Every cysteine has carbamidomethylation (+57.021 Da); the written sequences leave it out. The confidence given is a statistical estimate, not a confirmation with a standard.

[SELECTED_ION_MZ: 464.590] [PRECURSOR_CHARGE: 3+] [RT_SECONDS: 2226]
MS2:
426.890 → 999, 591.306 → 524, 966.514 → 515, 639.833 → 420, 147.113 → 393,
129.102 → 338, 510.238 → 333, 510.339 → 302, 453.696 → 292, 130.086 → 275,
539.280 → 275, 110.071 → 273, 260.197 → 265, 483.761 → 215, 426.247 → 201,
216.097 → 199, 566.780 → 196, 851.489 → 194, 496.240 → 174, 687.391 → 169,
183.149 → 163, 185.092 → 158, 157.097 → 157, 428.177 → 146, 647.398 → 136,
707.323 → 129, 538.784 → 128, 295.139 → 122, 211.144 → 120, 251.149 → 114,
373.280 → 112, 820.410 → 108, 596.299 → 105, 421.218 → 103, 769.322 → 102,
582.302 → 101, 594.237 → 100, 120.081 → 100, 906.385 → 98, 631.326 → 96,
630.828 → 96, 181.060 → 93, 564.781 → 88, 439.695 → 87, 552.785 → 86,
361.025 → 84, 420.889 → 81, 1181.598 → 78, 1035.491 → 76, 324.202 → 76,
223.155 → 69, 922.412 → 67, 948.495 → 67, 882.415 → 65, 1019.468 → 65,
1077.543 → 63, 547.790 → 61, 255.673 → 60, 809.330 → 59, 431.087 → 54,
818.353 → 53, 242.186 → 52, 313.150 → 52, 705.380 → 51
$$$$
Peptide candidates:
1. LPSQN[+0.9840]GFHHILK: 0.90
Modified residues: deamidation on N5; Cleavages seen: 10 of 11; Species: Homo sapiens; Residues the ladder does not order: G6-F7
Peaks accounted for: y11^3 = 426.890 | y10^2 = 591.306 | y8 = 966.514 | y11^2 = 639.833 | y1 = 147.113 | y1-18 = 129.102 | b9^2 = 510.238 | y4 = 510.339 | y1-17 = 130.086 | y9-17^2 = 539.280 | Imm-H = 110.071 | y2 = 260.197 | y8^2 = 483.761 | y7^2 = 426.247 | int. SQ = 216.097 | b10^2 = 566.780 | y7 = 851.489 | a2 = 183.149 | int. PS = 185.092 | int. PS-28 = 157.097 | int. PSQN[+0.9840] = 428.177 | y5 = 647.398 | int. PSQ-18 = 295.139 | b2 = 211.144 | int. HI = 251.149 | y3 = 373.280 | y10-18^2 = 582.302 | Imm-F = 120.081 | y11-18^2 M+1 = 631.326 | y11-18^2 = 630.828 | y10 = 1181.598 | y5^2 = 324.202 | int. HI-28 = 223.155 | b8 = 882.415 | b9 = 1019.468 | y9-17 = 1077.543 | y9^2 = 547.790 | y4^2 = 255.673 | y2-18 = 242.186 | int. PSQ = 313.150

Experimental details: Derived from Homo sapiens. Fragmentation method: HCD.